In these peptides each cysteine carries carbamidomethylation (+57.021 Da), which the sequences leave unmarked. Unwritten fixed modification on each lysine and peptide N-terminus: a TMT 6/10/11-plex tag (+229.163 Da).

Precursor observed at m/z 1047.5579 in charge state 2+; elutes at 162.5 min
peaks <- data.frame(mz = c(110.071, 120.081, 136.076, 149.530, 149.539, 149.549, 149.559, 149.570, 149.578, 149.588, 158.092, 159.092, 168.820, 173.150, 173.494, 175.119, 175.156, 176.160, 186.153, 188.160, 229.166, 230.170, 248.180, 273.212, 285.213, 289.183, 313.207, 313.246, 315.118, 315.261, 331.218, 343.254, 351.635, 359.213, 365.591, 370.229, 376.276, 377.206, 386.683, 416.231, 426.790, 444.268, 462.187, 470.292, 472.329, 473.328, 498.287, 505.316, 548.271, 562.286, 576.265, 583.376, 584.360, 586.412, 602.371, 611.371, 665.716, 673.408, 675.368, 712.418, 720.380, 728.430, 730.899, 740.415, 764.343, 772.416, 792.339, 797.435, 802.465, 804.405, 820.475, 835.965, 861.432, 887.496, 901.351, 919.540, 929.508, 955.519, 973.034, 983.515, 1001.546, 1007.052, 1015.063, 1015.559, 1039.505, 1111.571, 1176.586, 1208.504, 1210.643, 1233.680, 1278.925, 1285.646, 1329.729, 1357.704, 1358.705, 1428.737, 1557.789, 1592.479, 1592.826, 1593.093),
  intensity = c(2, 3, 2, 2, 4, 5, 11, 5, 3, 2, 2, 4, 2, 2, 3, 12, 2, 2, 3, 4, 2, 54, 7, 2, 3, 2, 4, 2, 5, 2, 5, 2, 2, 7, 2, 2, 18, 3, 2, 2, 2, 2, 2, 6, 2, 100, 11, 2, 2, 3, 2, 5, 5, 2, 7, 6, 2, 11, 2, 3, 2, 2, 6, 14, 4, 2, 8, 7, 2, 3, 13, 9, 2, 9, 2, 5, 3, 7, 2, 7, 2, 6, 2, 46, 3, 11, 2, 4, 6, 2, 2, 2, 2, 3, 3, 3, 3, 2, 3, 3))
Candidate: M(ox)GQLEGWQVFAEPK
Reliability: 99%
Alternative assignments: none
Calculated monoisotopic mass: 2093.1021 Da; Mass error: -0.4 ppm; Share of listed intensity explained: 60%; Bonds covered: 11 of 13; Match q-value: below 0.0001; Taxon: Sus scrofa; Measured neutral mass: 2093.101 Da; Order taken from the database: G2-Q3, W7-Q8
Marked peaks: y(2) = 473.328 | tag ion = 230.170 | precursor-CH4SO²⁺ = 1015.559 | y(1) = 376.276 | b(5)-CH4SO = 740.415 | y(5) = 820.475 | b(8)-CH4SO = 1111.571 | b(3)-CH4SO = 498.287 | y(4) = 673.408 | y(3) = 602.371 | b(7)-CH4SO = 983.515 | b(6)-CH4SO = 797.435 | b(9)-CH4SO = 1210.643 | b(4)-CH4SO = 611.371 | y(6) = 919.540 | y(3)-H2O = 584.360 | Imm-W = 159.092 | b(5) = 804.405 | b(1) = 377.206 | b(3) = 562.286 | b(12)-CH4SO = 1557.789 | b(10)-CH4SO isotope = 1358.705 | b(10)-CH4SO = 1357.704 | b(11)-CH4SO = 1428.737 | Imm-F = 120.081 | b(6) = 861.432 | b(2)-CH4SO = 370.229 | b(4) = 675.368 | y(8) = 1233.680 | y(5)-H2O = 802.465

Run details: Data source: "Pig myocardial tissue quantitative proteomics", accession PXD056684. Material from Sus scrofa domesticus was analysed. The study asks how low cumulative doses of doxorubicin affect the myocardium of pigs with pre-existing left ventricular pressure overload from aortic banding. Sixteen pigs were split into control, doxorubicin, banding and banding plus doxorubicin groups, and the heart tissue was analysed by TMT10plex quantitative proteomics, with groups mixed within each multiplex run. Sample conditions: strain: Large White; material: myocardial tissue. Digestion enzyme: trypsin. Instrument: Orbitrap Fusion (fragmentation by HCD).